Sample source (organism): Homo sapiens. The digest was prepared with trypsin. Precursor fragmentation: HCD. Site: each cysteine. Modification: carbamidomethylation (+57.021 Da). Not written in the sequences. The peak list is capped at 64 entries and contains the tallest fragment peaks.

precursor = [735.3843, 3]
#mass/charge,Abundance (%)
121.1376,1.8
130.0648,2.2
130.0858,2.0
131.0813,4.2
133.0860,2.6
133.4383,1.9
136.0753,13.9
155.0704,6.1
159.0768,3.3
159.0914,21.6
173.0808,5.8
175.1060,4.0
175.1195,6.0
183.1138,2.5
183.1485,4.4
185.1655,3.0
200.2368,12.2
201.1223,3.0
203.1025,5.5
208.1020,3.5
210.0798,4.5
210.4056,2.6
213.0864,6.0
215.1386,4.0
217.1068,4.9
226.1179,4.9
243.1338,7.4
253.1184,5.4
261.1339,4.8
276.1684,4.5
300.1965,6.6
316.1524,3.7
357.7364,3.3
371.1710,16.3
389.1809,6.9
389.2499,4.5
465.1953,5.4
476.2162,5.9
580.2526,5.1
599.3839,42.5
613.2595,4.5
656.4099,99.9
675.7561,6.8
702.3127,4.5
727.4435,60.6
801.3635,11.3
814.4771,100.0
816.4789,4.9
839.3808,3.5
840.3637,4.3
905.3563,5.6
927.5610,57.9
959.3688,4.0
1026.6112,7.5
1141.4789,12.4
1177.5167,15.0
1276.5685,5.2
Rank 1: TTWSPQSSSGSAVLSAGPIITR as its M+1 isotope
How sure: 0.90
Molecular formula: C95H155N27O33; Calculated monoisotopic mass: 2202.1281 Da; Bond coverage: 12 of 21; Protein's organism: Homo sapiens
Identified fragments: y1 175.1195, y2 276.1684, y3 389.2499, y5 599.3839, y5 2+ 300.1965, y6 656.4099, y7 727.4435, y8 814.4771, y9 927.5610, y10 1026.6112, b2 203.1025, b3 389.1809, b4 476.2162, b12 1177.5167, b13 1276.5685, b3-H2O 371.1710, a2 175.1060, internal-SA-CO 131.0813, internal-SA 159.0768, internal-LS-H2O 183.1138, internal-LS 201.1223, internal-IT 215.1386, internal-PQ 226.1179, imm. W 159.0914